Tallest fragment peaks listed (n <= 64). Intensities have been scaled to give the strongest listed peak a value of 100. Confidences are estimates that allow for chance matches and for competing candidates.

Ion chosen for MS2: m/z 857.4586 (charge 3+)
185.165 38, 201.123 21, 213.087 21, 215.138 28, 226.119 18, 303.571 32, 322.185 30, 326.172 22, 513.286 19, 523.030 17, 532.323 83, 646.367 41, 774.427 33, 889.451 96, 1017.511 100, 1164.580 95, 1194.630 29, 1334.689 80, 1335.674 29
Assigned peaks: {"322.185": "y2", "532.323": "y4", "646.367": "y5", "774.427": "y6", "889.451": "y7", "1017.511": "y8", "1164.580": "y9", "1334.689": "y11", "185.165": "a2", "213.087": "int(PD)"}
First choice: LVKEPSPDSGLLGLFQDQNPLFR
P(correct): 90%
Elemental formula: C117H184N30O35
Theoretical neutral mass: 2569.3540 Da
Precursor error: -0.0 ppm
Matched intensity: 74%
Bond coverage: 8 of 22
Protein: Isochorismatase domain-containing protein 2 (ISOC2, Q32KX0)
Neutral mass: 2569.354 Da

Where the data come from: Organism(s): Bos taurus. The sample: strain: German Holstein; material: kidney cortex and medulla; medium: total mixed ration, 15% crude protein. Digestion of the proteins employed trypsin. The experiment used Q Exactive HF as its mass spectrometer.